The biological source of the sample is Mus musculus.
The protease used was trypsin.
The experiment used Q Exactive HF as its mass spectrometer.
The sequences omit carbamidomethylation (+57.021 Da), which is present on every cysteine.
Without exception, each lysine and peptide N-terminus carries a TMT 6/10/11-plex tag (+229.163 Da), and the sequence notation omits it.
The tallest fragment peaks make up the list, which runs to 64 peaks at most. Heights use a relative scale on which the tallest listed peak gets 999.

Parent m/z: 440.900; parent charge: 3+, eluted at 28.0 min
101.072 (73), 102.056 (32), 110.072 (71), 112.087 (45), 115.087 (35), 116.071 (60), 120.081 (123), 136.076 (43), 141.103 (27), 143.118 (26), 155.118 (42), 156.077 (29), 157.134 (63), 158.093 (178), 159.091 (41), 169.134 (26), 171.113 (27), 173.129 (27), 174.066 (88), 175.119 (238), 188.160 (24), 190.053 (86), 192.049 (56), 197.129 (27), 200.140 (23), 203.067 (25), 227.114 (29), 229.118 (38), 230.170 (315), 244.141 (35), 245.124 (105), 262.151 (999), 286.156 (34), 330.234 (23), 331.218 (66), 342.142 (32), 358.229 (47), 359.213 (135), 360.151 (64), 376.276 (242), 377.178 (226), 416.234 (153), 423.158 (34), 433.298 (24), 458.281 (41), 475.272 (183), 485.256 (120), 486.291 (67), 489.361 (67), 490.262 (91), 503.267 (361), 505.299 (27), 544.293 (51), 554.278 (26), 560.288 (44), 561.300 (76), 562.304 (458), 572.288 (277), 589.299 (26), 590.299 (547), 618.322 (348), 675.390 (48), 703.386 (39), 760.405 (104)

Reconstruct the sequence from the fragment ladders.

The uncharged mass of the precursor at m/z 440.900 (3+) is 1319.678 Da.

The y series goes from the C-terminus, and its starting value is water plus a proton (19.018):
y1 175.119: +156.101 = R
y2 262.151: +87.032 = S
y3 377.178: +115.027 = D
y4 490.262: +113.084 = L/I
y5 561.300: +71.038 = A
y6 618.322: +57.022 = G
From: last y ion; to: whole peptide (MH+); difference: 702.36 = a gap that this step does not resolve

Here is the b series, read from the N-terminus and starting from a proton (1.007):
b1 359.213: +358.206 = E with the terminal +229.16
b2 416.234: +57.021 = G
b3 503.267: +87.033 = S
b4 590.299: +87.032 = S
b5 703.386: +113.087 = L/I
b6 760.405: +57.019 = G

The match is the peptide EGSSIGAIDSR. Its calculated mass is 1319.688 Da. Telling L from I takes more than these masses.

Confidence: fairly confident, 90%
Peaks accounted for: imm E 102.056, imm R-NH3 112.087, int IG-CO 143.118, y1-NH3 158.093, int IG 171.113, y1 175.119, int DS 203.067, int ID 229.118, tag ion 230.170, y2-H2O 244.141, y2-NH3 245.124, y2 262.151, a1 331.218, b1 359.213, y3-NH3 360.151, y3 377.178, b2 416.234, a3 475.272, b3-H2O 485.256, y4 490.262, b3 503.267, y5 561.300, a4 562.304, b4-H2O 572.288, b4 590.299, y6 618.322, a5 675.390, b5 703.386, b6 760.405